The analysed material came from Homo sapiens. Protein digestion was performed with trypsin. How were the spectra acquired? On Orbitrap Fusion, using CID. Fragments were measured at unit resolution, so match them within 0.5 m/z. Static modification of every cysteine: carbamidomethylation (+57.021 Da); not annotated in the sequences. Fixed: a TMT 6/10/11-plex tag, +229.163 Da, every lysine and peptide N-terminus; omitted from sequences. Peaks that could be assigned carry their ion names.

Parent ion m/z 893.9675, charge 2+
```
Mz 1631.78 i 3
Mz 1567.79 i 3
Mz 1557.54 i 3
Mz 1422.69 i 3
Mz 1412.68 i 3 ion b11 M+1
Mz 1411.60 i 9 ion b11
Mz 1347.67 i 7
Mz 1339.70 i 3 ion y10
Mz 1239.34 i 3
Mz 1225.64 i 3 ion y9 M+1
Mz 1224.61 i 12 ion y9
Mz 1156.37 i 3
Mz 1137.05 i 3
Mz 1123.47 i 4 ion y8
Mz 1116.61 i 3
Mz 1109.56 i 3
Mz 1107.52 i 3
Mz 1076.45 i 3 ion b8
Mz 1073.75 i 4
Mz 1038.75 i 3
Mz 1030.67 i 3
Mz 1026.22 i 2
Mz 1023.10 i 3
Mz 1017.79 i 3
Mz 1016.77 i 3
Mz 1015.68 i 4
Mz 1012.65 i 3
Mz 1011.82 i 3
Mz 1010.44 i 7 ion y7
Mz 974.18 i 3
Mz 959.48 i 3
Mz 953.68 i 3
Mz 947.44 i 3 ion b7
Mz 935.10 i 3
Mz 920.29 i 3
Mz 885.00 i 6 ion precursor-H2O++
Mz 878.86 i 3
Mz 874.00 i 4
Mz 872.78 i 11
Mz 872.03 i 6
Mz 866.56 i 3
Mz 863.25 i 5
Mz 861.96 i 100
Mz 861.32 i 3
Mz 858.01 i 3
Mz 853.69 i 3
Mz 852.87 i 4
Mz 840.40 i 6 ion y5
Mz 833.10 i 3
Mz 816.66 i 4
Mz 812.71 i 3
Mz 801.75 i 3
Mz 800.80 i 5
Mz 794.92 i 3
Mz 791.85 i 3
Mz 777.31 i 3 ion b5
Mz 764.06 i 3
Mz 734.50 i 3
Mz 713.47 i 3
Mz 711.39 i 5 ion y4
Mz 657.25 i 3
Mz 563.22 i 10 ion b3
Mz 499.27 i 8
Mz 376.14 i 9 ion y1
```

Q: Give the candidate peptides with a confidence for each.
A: AM(+15.99)DTLGIEYGDK
Certainty: 0.99
Other candidates: n/a

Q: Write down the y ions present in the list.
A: y1, y4, y5, y7, y8, y9 and y10.

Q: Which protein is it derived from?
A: Guanine nucleotide-binding protein G(o) subunit alpha (GNAO1, P09471), residues 87 to 98.